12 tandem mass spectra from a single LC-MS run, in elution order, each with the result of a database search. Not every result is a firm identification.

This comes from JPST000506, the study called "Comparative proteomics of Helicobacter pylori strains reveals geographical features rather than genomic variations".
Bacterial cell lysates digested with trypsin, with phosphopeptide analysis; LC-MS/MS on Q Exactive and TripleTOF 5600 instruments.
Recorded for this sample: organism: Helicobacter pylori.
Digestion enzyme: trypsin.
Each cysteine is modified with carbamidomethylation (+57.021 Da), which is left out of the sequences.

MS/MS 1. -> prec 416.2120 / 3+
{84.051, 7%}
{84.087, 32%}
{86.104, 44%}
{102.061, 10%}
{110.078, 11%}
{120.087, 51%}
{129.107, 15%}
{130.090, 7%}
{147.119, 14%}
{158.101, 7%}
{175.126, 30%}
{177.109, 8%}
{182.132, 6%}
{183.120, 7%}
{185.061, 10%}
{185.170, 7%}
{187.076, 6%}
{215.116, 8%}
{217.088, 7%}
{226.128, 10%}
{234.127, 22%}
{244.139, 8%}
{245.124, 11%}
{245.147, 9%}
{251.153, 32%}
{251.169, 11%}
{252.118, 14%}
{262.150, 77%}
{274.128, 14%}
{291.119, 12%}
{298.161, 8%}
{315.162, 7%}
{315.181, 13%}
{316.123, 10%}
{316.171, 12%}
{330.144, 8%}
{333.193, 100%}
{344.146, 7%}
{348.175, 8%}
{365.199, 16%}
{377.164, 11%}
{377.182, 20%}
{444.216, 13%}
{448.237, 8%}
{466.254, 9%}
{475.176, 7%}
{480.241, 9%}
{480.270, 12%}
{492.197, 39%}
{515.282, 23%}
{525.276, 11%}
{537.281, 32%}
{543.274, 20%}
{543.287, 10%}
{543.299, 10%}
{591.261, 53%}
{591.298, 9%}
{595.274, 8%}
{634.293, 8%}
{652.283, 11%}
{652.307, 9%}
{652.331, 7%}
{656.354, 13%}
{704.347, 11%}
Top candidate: KADEVIVDDDK (confidence 99%)
Chemical formula: C52H87N13O22; Matched intensity: 20%; Measured neutral mass: 1245.614 Da; Order taken from the database: K1-D3, D9-K11
Ions assigned: 182.132 [b2-H2O+], 315.162 [b3+], 377.164 [y3+], 444.216 [b4+], 475.176 [y4-NH3+], 492.197 [y4+], 515.282 [a5+], 525.276 [b5-H2O+], 543.274 [b5+], 591.261 [y5+], 656.354 [b6+], 704.347 [y6+]

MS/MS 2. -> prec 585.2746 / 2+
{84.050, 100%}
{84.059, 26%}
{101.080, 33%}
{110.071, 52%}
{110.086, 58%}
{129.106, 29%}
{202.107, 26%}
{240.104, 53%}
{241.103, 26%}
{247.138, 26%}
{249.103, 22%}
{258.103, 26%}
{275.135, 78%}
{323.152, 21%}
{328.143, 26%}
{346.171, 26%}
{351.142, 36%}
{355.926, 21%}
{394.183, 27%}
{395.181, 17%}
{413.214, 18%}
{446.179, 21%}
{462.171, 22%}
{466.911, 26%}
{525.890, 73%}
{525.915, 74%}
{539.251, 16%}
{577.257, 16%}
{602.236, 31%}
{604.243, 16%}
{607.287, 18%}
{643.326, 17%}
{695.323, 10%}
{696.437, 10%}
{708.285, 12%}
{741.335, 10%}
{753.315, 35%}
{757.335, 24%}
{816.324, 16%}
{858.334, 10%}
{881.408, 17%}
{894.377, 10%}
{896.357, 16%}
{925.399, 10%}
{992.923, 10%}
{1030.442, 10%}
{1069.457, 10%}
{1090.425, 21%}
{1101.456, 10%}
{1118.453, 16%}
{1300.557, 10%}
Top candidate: no peptide assigned
Measured neutral mass: 1168.535 Da

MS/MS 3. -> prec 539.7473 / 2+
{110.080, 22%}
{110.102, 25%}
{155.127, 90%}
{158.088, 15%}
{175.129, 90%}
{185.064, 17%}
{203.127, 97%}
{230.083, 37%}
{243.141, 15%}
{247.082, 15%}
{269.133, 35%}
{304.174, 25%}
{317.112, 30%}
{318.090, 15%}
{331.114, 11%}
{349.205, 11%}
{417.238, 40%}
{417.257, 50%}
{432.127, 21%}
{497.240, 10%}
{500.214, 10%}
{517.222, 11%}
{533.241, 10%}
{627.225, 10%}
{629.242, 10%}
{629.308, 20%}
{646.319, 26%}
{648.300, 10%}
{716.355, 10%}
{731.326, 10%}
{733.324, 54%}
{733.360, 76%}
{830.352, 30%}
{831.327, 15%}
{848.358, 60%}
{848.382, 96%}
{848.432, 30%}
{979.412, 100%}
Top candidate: VMDSNDLER (confidence 99%)
Chemical formula: C42H71N13O18S; Matched intensity: 32%; Measured neutral mass: 1077.480 Da; Order taken from the database: N5-D6, L7-R9
Ions assigned: 317.112 [DSN internal], 417.238 [y3+], 646.319 [y5+], 733.360 [y6+], 830.352 [y7-H2O+], 848.382 [y7+], 979.412 [y8+]

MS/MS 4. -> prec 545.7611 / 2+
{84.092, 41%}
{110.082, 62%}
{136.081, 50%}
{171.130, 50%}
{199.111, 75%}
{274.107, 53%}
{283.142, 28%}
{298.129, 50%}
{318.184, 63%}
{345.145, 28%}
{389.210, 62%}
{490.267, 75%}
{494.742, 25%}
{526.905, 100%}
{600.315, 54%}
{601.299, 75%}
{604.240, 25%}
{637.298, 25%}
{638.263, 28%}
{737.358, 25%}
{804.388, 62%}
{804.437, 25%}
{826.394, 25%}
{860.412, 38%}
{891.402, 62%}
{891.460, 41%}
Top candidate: no confident match
Measured neutral mass: 1089.508 Da

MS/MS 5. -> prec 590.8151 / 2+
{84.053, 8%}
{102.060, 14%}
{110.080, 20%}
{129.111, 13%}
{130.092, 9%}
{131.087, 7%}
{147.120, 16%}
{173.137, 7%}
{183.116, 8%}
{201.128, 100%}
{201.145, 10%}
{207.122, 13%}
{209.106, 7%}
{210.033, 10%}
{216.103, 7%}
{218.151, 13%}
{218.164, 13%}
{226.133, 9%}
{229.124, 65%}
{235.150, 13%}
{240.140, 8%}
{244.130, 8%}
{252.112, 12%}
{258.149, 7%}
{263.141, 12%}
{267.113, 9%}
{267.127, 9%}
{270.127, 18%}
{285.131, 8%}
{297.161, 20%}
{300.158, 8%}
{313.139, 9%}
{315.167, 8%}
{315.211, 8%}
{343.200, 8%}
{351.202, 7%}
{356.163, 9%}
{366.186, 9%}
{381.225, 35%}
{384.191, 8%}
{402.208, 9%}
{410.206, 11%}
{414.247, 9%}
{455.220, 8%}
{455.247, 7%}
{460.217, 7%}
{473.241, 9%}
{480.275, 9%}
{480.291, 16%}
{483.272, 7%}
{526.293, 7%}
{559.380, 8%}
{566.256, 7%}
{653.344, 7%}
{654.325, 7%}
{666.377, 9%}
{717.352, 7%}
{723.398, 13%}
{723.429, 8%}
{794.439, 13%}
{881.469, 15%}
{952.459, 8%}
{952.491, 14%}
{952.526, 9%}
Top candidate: VEASAGSVVYAK (confidence 90%)
Chemical formula: C52H85N13O18; Matched intensity: 11%; Measured neutral mass: 1179.616 Da; Order taken from the database: V1-E2, S7-V8, V9-Y10, A11-K12
Ions assigned: 218.151 [y2+], 300.158 [b3+], 480.275 [y4+], 666.377 [y6+], 723.398 [y7+], 794.439 [y8+], 881.469 [y9+], 952.526 [y10+]

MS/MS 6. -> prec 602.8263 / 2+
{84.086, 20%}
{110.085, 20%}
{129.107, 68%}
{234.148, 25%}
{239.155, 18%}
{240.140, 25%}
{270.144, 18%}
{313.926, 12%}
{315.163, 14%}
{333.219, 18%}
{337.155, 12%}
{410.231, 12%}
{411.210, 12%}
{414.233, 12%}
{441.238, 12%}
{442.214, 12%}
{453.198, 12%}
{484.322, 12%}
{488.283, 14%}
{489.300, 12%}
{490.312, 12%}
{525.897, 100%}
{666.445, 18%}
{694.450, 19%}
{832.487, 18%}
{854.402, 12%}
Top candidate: EKDTLEGVVSK (confidence 80%); none of these (confidence 20%)
Measured neutral mass: 1203.638 Da
Ions assigned: 234.148 [y2+], 333.219 [y3+], 489.300 [y5+], 832.487 [y8+]

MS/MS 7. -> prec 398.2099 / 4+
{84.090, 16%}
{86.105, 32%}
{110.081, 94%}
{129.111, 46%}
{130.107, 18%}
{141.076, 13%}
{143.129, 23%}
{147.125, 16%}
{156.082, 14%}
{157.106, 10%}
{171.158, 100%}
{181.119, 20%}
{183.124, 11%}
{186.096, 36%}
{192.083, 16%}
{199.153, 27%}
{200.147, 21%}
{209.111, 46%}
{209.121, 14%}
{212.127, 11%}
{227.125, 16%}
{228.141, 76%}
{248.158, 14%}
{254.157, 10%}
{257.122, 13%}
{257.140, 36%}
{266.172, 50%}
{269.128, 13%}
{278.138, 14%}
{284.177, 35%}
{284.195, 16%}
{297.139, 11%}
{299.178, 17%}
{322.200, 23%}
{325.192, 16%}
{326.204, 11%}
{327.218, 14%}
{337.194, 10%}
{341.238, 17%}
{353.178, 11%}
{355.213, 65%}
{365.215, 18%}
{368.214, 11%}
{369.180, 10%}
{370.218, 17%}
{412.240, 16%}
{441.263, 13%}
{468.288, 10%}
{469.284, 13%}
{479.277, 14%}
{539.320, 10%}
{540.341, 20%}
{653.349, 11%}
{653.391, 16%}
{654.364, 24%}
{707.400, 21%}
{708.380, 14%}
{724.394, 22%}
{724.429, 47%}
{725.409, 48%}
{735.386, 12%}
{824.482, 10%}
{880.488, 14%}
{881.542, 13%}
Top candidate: no confident match
Measured neutral mass: 1588.810 Da

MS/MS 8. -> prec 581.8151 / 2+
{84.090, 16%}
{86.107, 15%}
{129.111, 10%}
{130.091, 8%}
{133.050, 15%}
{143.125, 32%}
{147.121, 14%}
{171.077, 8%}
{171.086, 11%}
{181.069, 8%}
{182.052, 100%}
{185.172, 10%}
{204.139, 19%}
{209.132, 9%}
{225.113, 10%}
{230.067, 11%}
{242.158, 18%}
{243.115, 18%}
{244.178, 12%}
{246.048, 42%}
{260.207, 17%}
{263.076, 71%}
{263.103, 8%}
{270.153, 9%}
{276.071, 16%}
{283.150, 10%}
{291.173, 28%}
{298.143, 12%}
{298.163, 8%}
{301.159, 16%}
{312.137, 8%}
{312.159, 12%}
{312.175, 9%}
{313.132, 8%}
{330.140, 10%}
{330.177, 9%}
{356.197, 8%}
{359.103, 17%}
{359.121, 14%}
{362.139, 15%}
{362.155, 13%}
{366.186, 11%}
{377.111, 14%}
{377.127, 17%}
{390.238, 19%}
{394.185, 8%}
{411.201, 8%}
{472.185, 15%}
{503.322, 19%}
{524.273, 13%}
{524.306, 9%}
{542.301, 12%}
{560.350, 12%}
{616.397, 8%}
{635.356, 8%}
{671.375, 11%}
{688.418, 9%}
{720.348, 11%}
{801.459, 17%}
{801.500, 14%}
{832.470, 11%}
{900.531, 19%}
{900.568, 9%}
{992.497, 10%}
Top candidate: AVCDTLIVSGK (confidence 85%); none of these (confidence 15%)
Chemical formula: C49H87N13O17S; Matched intensity: 6%; Measured neutral mass: 1161.616 Da; Order taken from the database: A1-V2, D4-T5, I7-K11
Ions assigned: 313.132 [b3-H2O+], 503.322 [y5+], 616.397 [y6+], 832.470 [y8+], 992.497 [y9+]

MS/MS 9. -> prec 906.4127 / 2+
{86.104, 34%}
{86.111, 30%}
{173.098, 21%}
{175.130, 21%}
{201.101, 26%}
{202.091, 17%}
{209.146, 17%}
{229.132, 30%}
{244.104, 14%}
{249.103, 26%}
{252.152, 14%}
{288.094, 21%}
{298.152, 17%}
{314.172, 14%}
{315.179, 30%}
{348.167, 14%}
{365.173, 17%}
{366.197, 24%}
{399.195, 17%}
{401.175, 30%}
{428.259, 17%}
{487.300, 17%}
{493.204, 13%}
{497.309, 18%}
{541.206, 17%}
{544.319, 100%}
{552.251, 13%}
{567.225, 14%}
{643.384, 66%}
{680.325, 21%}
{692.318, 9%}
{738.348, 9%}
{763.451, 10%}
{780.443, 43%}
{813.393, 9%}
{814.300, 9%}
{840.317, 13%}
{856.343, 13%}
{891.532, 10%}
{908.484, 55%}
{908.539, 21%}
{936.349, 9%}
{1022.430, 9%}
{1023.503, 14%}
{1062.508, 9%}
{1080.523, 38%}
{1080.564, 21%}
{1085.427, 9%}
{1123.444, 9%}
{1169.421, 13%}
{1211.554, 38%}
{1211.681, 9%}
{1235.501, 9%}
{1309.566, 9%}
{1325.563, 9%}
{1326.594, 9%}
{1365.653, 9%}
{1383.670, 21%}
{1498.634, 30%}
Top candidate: AEIDGDMGDQHVGLQAR (confidence 90%)
Chemical formula: C73H118N24O28S; Matched intensity: 28%; Measured neutral mass: 1810.811 Da; Order taken from the database: A1-I3, G5-M7, G8-Q10, L14-R17
Ions assigned: 229.132 [y2-NH3+], 314.172 [b3+], 487.300 [y4+], 544.319 [y5+], 643.384 [y6+], 692.318 [y13++], 780.443 [y7+], 1080.564 [y10+], 1325.563 [b13+], 1365.653 [y13-H2O+], 1383.670 [y13+]

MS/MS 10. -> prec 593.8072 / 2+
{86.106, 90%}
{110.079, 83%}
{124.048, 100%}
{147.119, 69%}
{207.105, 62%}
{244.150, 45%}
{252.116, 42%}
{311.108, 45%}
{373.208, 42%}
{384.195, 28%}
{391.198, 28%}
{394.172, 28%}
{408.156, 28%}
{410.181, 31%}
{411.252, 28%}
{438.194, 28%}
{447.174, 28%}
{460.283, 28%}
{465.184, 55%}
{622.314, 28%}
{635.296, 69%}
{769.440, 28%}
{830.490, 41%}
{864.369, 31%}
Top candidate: unknown
Measured neutral mass: 1185.600 Da

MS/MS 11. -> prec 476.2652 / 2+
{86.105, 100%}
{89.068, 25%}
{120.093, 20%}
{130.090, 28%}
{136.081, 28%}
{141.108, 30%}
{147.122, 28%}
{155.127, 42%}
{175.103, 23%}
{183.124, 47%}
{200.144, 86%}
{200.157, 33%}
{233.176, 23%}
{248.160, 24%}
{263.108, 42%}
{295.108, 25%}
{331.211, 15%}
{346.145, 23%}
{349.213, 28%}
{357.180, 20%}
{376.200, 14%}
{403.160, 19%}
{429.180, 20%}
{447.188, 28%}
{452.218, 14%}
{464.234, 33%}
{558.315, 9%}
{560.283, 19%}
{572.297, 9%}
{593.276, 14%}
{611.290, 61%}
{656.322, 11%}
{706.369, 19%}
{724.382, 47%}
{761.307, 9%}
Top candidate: NIIFDTTK (confidence 75%); none of these (confidence 25%)
Measured neutral mass: 950.516 Da
Ions assigned: 248.160 [y2+], 349.213 [y3+], 464.234 [y4+], 706.369 [y6-H2O+], 724.382 [y6+]

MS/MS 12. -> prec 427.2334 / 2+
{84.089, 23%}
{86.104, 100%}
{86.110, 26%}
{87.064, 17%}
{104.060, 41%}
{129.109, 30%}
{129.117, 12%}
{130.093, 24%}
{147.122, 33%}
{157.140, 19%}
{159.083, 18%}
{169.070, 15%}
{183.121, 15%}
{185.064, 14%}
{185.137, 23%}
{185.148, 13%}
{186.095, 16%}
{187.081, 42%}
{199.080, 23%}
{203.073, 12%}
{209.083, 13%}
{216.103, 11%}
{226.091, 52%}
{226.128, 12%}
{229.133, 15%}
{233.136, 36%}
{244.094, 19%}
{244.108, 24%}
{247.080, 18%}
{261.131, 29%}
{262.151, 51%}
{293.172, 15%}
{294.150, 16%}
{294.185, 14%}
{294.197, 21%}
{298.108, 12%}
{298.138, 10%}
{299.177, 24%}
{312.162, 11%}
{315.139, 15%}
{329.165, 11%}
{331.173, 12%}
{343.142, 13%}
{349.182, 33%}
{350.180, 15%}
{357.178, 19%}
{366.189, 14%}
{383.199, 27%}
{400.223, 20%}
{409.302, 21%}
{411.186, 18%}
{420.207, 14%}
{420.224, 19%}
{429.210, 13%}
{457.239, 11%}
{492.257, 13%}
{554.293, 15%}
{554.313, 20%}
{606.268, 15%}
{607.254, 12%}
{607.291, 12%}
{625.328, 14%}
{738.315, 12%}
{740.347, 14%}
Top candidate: IDAPYFK (confidence 90%)
Chemical formula: C42H60N8O11; Matched intensity: 4%; Measured neutral mass: 852.452 Da; Order taken from the database: Y5-K7
Ions assigned: 457.239 [y3+], 554.293 [y4+], 625.328 [y5+], 740.347 [y6+]